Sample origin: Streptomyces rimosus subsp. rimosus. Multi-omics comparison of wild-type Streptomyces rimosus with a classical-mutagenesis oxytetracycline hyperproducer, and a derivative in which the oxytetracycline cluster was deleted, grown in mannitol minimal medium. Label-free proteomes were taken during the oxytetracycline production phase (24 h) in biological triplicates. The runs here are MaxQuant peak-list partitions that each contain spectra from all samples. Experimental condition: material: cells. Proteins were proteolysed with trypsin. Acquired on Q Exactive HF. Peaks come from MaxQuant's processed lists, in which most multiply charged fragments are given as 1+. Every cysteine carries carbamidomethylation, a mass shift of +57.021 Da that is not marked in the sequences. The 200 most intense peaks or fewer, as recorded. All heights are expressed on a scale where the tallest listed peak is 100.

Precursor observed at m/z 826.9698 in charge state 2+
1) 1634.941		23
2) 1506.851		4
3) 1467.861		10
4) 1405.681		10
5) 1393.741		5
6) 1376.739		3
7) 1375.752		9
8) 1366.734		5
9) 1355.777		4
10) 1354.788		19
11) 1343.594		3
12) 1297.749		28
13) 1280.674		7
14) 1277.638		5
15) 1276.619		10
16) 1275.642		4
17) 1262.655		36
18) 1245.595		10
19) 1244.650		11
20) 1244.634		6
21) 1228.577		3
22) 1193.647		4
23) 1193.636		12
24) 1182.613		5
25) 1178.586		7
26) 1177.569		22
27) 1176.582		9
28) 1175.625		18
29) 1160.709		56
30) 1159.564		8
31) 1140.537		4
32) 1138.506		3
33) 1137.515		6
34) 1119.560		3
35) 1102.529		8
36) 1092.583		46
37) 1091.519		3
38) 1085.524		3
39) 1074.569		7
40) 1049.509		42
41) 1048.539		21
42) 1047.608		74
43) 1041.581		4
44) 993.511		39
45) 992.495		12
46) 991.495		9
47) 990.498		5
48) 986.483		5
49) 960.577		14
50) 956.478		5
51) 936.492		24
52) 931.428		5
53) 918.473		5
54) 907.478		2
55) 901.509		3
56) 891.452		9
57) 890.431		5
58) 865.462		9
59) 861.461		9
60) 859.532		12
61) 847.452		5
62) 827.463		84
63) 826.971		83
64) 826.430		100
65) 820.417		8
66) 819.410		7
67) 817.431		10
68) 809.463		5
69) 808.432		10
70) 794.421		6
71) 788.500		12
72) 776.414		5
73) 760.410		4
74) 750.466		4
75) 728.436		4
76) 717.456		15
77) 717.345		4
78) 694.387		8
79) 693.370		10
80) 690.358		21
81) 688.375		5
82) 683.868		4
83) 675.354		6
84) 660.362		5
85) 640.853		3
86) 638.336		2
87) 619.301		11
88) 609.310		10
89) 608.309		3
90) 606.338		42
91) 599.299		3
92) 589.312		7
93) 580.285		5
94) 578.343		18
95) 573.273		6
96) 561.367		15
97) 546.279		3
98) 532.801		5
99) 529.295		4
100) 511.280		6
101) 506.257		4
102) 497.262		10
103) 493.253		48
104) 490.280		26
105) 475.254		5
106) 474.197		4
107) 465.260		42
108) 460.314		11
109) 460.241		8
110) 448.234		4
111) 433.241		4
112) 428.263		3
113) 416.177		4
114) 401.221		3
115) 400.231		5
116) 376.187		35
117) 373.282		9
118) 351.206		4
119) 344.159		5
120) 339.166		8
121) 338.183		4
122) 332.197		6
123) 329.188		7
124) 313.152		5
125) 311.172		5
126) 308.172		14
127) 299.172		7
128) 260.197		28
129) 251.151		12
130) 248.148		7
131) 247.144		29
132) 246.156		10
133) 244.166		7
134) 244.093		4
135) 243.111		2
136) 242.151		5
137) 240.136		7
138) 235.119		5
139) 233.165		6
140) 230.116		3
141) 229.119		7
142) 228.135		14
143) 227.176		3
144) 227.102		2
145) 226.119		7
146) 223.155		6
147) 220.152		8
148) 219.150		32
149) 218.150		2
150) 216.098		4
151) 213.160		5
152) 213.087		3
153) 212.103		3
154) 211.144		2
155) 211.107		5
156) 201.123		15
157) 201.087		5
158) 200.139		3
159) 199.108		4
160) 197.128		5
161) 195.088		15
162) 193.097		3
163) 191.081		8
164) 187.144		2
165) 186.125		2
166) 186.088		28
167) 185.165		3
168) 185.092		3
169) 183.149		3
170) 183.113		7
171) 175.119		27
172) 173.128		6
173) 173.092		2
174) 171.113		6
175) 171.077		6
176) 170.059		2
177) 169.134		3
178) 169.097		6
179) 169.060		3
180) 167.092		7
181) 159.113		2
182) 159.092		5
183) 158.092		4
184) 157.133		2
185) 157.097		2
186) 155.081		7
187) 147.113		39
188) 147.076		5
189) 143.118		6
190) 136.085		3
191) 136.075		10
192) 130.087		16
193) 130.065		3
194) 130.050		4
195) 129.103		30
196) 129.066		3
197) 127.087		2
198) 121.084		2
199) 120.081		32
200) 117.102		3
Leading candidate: ANLGHLSTAAGVTSLIK, near certain, 99%
PTMs: none | Chemical formula: C72H125N21O23 | Bond coverage: 15 of 16 | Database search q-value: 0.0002 | Organism: Streptomyces rimosus | Order not shown by the fragments: A1-N2
Identified fragments: 129.066 is internal AG; 129.103 is y1-H2O; 130.087 is y1-NH3; 143.118 is internal LG-CO; 147.113 is y1; 155.081 is internal TA-H2O; 157.097 is internal GV; 158.092 is a2; 167.092 is internal GH-CO; 169.060 is b2-NH3; 171.113 is internal LG; 173.092 is internal TA; 173.128 is internal LS-CO; 183.113 is internal LS-H2O; 186.088 is b2; 195.088 is internal GH; 200.139 is internal NL-CO; 201.123 is internal LS; 223.155 is internal HL-CO; 227.176 is internal LI; 228.135 is internal NL; 251.151 is internal HL; 260.197 is y2; 299.172 is b3; 308.172 is internal LGH; 338.183 is b4-H2O; 339.166 is b4-NH3; 373.282 is y3; 460.241 is b10-NH3²⁺; 460.314 is y4; 465.260 is a5; 493.253 is b5; 497.262 is b11²⁺; 561.367 is y5; 578.343 is a6; 589.312 is b6-NH3; 606.338 is b6; 675.354 is b7-H2O; 688.375 is b15-H2O²⁺; 693.370 is b7; 717.456 is y7; 776.414 is b8-H2O; 788.500 is y8; 794.421 is b8; 826.971 is parent²⁺; 847.452 is b9-H2O; 859.532 is y9; 865.462 is b9; 918.473 is b10-H2O; 936.492 is b10; 960.577 is y10; 993.511 is b11; 1047.608 is y11; 1074.569 is b12-H2O; 1092.583 is b12; 1175.625 is b13-H2O; 1193.636 is b13; 1262.655 is b14-H2O; 1280.674 is b14; 1297.749 is y13; 1354.788 is y14; 1375.752 is b15-H2O; 1393.741 is b15; 1467.861 is y15